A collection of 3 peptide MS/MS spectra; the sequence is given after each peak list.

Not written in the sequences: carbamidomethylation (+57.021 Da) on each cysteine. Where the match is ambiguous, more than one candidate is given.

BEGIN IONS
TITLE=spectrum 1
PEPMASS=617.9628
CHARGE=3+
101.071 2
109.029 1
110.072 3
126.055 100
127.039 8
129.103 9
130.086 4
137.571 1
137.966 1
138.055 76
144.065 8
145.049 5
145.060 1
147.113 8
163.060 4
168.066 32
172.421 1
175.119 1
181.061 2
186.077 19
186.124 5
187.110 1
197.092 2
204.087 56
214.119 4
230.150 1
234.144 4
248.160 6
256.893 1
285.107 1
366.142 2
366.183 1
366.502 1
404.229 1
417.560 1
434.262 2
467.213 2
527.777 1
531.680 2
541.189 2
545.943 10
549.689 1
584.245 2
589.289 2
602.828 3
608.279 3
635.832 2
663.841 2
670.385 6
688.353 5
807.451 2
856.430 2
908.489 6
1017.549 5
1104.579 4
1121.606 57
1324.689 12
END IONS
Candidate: N(HexNAc2Hex2)VTHHVSVTK
Est. probability: 90%
Could also be: none close
Backbone bonds with an ion: 7 of 9
Interpreted peaks:
110.07 immonium H
129.10 y1-H2O
130.09 y1-NH3
138.06 ox HexNAc fragment
144.07 ox HexNAc fragment
147.11 y1
168.07 ox HexNAc-2H2O
186.08 ox HexNAc-H2O
186.12 a2
187.11 int. VS
197.09 b2-NH3
204.09 ox HexNAc
214.12 b2
230.15 y2-H2O
248.16 y2
366.14 ox HexHexNAc
404.23 y7^2
434.26 y4
589.29 b5
670.39 y6
688.35 b6
807.45 y7
908.49 y8
1121.61 Y0
1324.69 Y1

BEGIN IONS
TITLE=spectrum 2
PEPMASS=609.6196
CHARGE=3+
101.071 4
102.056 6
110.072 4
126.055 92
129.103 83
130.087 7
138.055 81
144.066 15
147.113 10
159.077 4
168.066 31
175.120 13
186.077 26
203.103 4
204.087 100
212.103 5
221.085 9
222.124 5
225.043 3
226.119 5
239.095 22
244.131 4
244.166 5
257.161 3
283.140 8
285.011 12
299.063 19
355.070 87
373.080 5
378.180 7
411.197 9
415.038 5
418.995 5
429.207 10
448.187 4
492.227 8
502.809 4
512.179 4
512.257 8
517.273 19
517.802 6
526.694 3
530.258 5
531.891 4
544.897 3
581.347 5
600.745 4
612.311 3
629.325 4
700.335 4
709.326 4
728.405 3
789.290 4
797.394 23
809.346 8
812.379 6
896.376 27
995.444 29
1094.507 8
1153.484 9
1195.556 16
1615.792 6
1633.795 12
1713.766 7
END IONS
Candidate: GDKQTVVSSTENCAK with O-linked sugar of composition HexNAc1 (+203.079 Da) (unlocalised)
Est. probability: 90%
Could also be: none close
Interpreted peaks:
101.07 immonium Q
102.06 immonium E
129.10 y1-H2O
130.09 y1-NH3
138.06 ox HexNAc fragment
144.07 ox HexNAc fragment
147.11 y1
168.07 ox HexNAc-2H2O
186.08 ox HexNAc-H2O
204.09 ox HexNAc
244.13 int. DK
257.16 int. KQ
283.14 b3-H2O
378.18 y3
411.20 b4-H2O
429.21 b4
492.23 y4
530.26 b5
629.33 b6
809.35 y7
812.38 Y0^2
896.38 y8
995.44 y9
1094.51 y10
1195.56 y11

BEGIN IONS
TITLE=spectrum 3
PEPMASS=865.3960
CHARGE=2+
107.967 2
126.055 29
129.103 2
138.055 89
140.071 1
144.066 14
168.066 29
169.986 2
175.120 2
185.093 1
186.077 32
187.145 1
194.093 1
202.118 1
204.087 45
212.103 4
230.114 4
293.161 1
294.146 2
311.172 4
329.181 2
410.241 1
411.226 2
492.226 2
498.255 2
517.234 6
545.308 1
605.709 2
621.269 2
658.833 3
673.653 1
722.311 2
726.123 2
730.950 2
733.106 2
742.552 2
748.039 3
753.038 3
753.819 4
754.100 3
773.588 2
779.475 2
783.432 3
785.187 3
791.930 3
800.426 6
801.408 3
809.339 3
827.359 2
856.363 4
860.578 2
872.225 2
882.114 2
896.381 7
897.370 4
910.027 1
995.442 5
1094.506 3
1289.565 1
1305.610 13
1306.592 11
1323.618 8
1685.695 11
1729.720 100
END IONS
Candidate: QTVVSSTENCAK, carrying O-linked sugar of composition HexNAc2 (+406.159 Da) at an undetermined site
Est. probability: 90%
Could also be: none close
Interpreted peaks:
129.10 y1-H2O
138.06 ox HexNAc fragment
144.07 ox HexNAc fragment
168.07 ox HexNAc-2H2O
186.08 ox HexNAc-H2O
202.12 a2
204.09 ox HexNAc
212.10 b2-H2O
230.11 b2
311.17 b3-H2O
329.18 b3
410.24 b4-H2O
411.23 b4-NH3
492.23 y4
498.26 b5-NH3
621.27 y5
722.31 y6
809.34 y7
896.38 y8
995.44 y9
1094.51 y10
1323.62 Y0

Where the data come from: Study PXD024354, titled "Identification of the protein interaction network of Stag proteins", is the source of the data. Taxon: Homo sapiens. The study maps chromatin-bound STAG1 (SA1) interaction partners in HCT116 cells with and without acute auxin-induced RAD21 (cohesin) degradation. SA1 immunoprecipitations from untreated, auxin-treated, control siRNA and SA1 siRNA cells, plus IgG mock pulldowns, were compared by label-free quantification in three biological replicates. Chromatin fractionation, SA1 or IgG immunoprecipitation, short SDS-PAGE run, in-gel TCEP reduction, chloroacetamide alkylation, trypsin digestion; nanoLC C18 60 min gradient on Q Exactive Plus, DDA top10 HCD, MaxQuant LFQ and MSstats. Digestion was done with trypsin. Peaks come from MaxQuant's processed lists, in which most multiply charged fragments are given as 1+.